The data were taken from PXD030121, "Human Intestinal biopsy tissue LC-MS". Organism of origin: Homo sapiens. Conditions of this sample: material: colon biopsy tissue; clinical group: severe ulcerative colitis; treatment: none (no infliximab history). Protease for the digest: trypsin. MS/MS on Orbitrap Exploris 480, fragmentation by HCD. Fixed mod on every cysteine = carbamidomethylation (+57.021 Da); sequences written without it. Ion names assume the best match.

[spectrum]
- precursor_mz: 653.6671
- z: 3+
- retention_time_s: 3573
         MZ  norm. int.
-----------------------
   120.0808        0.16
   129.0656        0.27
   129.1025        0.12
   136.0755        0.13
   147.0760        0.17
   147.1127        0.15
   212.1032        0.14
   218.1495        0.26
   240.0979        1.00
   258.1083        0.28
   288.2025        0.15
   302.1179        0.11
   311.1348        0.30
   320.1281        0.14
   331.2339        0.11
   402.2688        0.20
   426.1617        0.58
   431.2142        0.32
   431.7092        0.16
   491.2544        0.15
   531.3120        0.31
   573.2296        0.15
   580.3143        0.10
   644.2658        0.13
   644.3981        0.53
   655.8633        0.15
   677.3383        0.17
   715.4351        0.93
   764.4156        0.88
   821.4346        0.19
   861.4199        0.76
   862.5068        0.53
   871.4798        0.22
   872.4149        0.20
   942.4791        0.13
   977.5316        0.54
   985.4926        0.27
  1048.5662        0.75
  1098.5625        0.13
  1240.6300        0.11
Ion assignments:
491.2544 y5
677.3383 y6 +W
861.4199 y8 +PS
431.2142 y8++
872.4149 b7
985.4926 b8 +I
1098.5625 b9 +I
120.0808 F immonium
Best hit: FVHK[Carbamyl]EMGIIPSWGGTTR, very low
Measured neutral mass: 1957.979 Da